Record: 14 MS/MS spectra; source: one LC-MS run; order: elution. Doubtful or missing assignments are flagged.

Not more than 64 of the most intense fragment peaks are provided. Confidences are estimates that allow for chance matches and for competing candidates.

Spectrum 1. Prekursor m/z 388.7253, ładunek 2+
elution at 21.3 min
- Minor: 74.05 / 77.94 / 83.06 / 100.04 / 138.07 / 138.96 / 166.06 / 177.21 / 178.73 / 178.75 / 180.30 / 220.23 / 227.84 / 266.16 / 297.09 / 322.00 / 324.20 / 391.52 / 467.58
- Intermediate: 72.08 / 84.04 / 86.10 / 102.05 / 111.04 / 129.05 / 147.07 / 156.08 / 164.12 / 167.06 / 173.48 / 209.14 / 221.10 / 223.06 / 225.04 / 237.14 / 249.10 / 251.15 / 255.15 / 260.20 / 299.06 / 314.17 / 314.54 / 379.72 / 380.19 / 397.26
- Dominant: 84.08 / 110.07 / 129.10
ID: no peptide assigned

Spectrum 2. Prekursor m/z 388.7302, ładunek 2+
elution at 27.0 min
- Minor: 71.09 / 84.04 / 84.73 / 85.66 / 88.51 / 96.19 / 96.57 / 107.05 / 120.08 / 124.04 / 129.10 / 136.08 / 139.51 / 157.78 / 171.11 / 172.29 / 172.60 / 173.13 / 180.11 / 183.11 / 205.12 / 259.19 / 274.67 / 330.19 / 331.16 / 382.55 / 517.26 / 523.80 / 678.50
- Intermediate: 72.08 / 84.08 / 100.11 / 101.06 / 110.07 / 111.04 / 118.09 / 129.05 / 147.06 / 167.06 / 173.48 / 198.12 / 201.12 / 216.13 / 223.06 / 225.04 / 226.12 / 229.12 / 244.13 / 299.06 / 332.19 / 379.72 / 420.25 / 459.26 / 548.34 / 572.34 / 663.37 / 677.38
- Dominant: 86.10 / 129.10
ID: unidentified

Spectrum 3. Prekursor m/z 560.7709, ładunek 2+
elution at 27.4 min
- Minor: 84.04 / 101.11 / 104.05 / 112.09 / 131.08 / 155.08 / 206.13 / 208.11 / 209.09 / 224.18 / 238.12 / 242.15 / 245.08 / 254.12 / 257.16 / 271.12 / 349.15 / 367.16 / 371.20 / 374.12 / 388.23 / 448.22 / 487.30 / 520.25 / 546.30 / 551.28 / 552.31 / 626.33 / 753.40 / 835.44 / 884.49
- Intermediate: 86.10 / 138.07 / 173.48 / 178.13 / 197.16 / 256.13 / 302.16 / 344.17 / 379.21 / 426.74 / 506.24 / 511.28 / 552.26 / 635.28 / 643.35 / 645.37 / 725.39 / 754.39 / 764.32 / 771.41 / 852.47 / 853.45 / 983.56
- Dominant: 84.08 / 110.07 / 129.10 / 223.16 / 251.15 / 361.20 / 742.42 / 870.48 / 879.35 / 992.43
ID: KLDEEMREA (90%)
Precursor error: +3.8 ppm; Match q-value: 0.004; Source protein: Chromatin-remodeling ATPase INO80 (INO80, Q9ULG1)
Peak assignments: 84.04 (imm(E-H2O)) | 84.08 (imm(K-NH3)) | 86.10 (imm(L/I)) | 101.11 (a1) | 104.05 (imm(M)) | 112.09 (imm(R-NH3)) | 224.18 (b2-H2O) | 506.24 (y4) | 552.26 (prec-NH3^2+) | 635.28 (y5) | 764.32 (y6) | 879.35 (y7) | 992.43 (y8)

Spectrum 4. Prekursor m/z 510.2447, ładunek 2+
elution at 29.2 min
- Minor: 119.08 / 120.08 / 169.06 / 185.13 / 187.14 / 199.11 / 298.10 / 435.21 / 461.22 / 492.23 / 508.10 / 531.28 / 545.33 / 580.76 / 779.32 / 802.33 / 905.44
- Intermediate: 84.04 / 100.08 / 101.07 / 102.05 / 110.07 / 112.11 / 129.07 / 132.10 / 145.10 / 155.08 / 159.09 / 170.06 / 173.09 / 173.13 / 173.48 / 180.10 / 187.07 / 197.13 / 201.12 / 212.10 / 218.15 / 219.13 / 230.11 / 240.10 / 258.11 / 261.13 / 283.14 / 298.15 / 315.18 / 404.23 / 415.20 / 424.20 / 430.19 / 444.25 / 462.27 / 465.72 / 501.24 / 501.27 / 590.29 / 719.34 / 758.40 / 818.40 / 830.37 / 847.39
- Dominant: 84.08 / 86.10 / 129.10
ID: ATQEGEWKA (98%)
Precursor error: +2.8 ppm; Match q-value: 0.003; Source protein: Nucleolar protein 14 (NOP14, P78316)
Peak assignments: 84.04 (imm(E-H2O)) | 84.08 (imm(K-NH3)) | 101.07 (imm(Q)) | 102.05 (imm(E)) | 145.10 (a2) | 155.08 (b2-H2O) | 159.09 (imm(W)) | 173.09 (b2) | 201.12 (y2-NH3) | 218.15 (y2) | 283.14 (b3-H2O) | 404.23 (y3) | 415.20 (y7-H2O^2+) | 424.20 (y7^2+) | 430.19 (b4) | 465.72 (b8^2+) | 501.24 (prec-H2O^2+) | 590.29 (y5) | 719.34 (y6) | 802.33 (b7) | 830.37 (y7-NH3) | 847.39 (y7)

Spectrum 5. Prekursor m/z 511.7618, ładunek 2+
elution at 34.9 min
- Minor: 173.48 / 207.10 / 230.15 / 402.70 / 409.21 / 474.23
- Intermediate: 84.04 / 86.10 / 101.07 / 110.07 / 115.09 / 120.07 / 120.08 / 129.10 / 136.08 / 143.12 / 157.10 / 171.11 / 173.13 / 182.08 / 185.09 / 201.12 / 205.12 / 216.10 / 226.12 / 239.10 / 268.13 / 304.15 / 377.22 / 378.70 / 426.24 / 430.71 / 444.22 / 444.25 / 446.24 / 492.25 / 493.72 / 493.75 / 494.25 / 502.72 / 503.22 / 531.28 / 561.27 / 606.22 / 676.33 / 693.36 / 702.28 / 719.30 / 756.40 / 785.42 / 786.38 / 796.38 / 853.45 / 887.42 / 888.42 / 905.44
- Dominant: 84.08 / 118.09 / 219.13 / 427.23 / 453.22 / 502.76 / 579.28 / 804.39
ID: no peptide assigned

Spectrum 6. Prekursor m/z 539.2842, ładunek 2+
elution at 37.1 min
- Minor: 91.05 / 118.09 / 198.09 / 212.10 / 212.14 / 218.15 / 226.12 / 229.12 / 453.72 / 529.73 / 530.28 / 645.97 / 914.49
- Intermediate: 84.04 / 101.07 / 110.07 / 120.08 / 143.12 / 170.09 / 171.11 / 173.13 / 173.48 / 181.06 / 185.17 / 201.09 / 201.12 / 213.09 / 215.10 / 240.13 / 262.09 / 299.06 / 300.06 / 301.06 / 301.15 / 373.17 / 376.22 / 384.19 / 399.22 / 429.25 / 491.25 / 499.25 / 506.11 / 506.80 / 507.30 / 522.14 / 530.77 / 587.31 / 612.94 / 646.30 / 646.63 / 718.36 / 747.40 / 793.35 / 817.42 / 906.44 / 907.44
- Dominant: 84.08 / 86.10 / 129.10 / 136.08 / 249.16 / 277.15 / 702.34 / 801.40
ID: YLVDGTKPNA (99%)
Precursor error: +3.4 ppm; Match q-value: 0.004; Source protein: Protein AATF (AATF, Q9NY61)
Peak assignments: 84.08 (imm(K-NH3)) | 86.10 (imm(L/I)) | 136.08 (imm(Y)) | 212.10 (int PN) | 215.10 (int VD) | 249.16 (a2) | 277.15 (b2) | 301.15 (y3) | 373.17 (int VDGT) | 376.22 (b3) | 429.25 (y4) | 491.25 (b4) | 530.28 (y5) | 530.77 (prec-NH3^2+) | 587.31 (y6) | 702.34 (y7) | 801.40 (y8) | 914.49 (y9)

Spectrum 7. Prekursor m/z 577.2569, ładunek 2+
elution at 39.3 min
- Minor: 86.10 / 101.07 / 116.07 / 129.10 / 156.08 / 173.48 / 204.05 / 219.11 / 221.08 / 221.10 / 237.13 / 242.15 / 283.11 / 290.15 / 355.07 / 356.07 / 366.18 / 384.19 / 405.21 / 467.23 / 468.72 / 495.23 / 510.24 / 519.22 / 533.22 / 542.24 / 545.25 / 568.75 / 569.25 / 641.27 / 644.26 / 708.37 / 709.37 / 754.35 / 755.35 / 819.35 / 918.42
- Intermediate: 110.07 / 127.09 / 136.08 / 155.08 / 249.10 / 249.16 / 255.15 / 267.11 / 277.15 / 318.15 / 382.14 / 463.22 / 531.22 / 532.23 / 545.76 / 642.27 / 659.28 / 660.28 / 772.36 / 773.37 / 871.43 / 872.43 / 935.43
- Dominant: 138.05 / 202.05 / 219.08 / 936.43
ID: none found

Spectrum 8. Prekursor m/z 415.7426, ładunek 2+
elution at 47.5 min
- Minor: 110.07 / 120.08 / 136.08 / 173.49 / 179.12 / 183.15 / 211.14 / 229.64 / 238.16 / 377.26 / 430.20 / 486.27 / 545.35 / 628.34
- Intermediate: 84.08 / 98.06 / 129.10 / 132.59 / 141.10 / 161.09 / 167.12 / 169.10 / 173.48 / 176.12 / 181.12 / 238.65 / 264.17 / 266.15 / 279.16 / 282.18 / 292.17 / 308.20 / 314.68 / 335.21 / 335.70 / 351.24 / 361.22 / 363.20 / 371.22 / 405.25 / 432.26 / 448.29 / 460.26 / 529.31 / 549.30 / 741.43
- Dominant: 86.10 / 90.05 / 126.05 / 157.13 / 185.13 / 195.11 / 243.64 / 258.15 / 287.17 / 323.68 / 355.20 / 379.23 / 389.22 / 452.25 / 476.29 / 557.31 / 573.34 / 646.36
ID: ALPPPPPAA (50%) or LAPPPPPAA (30%) or PALPPPPAA (5%)
The fragments do not clearly separate these candidates.
Peak assignments, taking the likeliest candidate: 86.10 (imm(L/I)) | 90.05 (y1) | 141.10 (int PA-CO) | 157.13 (a2) | 161.09 (y2) | 167.12 (b2-H2O) | 169.10 (int PA) | 183.15 (int LP-CO) | 185.13 (b2) | 195.11 (int PP) | 211.14 (int LP) | 258.15 (y3) | 264.17 (b3-H2O) | 266.15 (int PPA) | 282.18 (b3) | 292.17 (int PPP) | 308.20 (int LPP) | 351.24 (a4) | 355.20 (y4) | 361.22 (b4-H2O) | 363.20 (int PPPA) | 379.23 (b4) | 389.22 (int PPPP) | 405.25 (int LPPP) | 448.29 (a5) | 452.25 (y5) | 460.26 (int PPPPA) | 476.29 (b5) | 486.27 (int PPPPP) | 545.35 (a6) | 549.30 (y6) | 557.31 (int PPPPPA) | 573.34 (b6) | 646.36 (y7) | 741.43 (b8)

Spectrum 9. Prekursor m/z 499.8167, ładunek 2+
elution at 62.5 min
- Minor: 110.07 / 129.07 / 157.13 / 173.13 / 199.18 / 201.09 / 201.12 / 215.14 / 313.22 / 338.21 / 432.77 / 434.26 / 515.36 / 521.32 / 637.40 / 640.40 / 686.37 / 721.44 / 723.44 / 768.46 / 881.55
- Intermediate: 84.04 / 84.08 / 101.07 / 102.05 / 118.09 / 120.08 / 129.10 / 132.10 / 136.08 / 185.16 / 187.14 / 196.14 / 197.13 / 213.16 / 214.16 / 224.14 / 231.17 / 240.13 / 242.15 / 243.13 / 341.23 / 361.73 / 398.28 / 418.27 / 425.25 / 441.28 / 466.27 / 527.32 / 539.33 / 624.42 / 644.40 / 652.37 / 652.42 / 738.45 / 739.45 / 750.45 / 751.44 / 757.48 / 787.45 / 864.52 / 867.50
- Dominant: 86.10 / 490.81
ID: QLLEKGVLV (90%)
Precursor error: +1.7 ppm; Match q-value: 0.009; Source protein: Ras GTPase-activating-like protein IQGAP3 (IQGAP3, Q86VI3)
Peak assignments: 84.04 (imm(E-H2O)) | 84.08 (imm(K-NH3)) | 86.10 (imm(L/I)) | 101.07 (a1) | 102.05 (imm(E)) | 118.09 (y1) | 213.16 (y2-H2O) | 214.16 (a2) | 215.14 (int LE-CO) | 224.14 (b2-H2O) | 231.17 (y2) | 242.15 (b2) | 243.13 (int LE) | 338.21 (b3-NH3) | 398.28 (int KGVL) | 432.77 (b8-NH3^2+) | 441.28 (b8^2+) | 466.27 (b4-H2O) | 490.81 (prec-H2O^2+) | 515.36 (y5) | 644.40 (y6) | 652.37 (b6-NH3) | 750.45 (b7-H2O) | 751.44 (b7-NH3) | 757.48 (y7) | 768.46 (b7) | 864.52 (b8-NH3) | 881.55 (b8)
Likely co-fragmented peptide: KLAPNLTEL (2+), giving 132.10 (y1) | 313.22 (b3) | 637.40 (b6) | 686.37 (y6) | 738.45 (b7) | 867.50 (b8)

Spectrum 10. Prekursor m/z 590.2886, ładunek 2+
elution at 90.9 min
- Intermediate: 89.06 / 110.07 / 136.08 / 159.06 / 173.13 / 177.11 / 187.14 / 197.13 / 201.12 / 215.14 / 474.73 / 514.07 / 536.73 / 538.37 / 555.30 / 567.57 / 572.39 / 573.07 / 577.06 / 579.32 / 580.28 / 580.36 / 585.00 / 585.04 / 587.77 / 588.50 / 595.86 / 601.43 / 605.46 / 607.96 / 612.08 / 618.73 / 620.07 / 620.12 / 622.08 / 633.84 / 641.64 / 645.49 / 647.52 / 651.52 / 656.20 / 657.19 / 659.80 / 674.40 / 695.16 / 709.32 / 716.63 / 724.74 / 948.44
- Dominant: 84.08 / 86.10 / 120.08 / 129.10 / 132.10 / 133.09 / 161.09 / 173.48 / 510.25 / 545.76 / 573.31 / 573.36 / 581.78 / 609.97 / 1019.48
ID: no peptide assigned

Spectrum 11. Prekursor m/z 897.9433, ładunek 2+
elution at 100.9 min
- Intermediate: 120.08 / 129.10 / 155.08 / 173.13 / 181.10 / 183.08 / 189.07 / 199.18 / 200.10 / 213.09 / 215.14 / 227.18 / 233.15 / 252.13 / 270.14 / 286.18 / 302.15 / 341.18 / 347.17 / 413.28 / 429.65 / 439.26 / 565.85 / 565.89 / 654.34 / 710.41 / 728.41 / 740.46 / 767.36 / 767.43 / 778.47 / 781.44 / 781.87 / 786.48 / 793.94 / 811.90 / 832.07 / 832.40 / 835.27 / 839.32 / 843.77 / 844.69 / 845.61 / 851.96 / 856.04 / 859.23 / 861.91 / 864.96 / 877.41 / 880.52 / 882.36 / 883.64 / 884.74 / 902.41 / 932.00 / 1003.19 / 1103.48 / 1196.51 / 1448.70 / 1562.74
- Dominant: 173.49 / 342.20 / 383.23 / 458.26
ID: unassigned

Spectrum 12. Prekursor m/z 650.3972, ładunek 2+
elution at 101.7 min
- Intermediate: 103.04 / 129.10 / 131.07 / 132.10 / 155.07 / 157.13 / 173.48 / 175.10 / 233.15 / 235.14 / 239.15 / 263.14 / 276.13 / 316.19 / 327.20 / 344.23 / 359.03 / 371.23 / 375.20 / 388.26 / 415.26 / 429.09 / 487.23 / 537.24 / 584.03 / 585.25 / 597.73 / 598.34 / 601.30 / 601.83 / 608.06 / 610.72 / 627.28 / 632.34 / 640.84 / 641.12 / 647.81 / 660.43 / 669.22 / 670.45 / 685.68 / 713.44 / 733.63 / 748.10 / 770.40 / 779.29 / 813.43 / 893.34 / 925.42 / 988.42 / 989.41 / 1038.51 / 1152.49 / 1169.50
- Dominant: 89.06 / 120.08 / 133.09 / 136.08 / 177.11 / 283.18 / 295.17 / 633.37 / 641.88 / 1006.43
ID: unknown

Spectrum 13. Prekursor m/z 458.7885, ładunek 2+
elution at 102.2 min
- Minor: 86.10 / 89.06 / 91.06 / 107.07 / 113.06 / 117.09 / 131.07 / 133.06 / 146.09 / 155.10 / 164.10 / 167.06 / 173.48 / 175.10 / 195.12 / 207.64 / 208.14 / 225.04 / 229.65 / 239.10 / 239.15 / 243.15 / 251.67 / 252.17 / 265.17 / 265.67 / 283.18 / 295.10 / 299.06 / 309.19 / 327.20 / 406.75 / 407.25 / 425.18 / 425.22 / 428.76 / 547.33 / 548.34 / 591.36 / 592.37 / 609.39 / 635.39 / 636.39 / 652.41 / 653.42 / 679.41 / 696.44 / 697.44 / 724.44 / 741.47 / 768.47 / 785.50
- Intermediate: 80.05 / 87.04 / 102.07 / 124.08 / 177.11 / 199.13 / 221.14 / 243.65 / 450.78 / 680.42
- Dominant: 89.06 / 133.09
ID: not identified

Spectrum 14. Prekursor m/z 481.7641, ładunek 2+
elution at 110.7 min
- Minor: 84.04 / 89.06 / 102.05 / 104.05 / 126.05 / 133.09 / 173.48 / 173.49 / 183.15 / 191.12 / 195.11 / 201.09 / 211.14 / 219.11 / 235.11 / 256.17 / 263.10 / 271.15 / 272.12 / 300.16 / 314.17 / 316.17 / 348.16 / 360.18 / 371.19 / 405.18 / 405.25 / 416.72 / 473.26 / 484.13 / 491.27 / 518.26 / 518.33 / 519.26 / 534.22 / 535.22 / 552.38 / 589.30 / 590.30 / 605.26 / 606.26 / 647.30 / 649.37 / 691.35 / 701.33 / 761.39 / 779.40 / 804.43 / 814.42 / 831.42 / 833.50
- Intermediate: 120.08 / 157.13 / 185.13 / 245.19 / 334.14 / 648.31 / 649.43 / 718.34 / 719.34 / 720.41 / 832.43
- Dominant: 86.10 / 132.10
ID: no reliable match

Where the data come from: The sample analysed here came from Homo sapiens. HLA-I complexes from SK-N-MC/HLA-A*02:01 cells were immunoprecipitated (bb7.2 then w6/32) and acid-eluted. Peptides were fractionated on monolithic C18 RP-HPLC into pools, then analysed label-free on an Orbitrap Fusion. The sample: run type: fraction series; strain: SK-N-MC expressing HLA-A*02:01; material: cells; health: Ewing sarcoma; treatment: interferon gamma; dose: 100 IU/mL; time: 24 h; extract: HLA class I peptides (bb7.2 immunoprecipitation); fraction: 1. No digest: the peptides were measured without adding a protease. Which instrument and fragmentation? Orbitrap Fusion and HCD.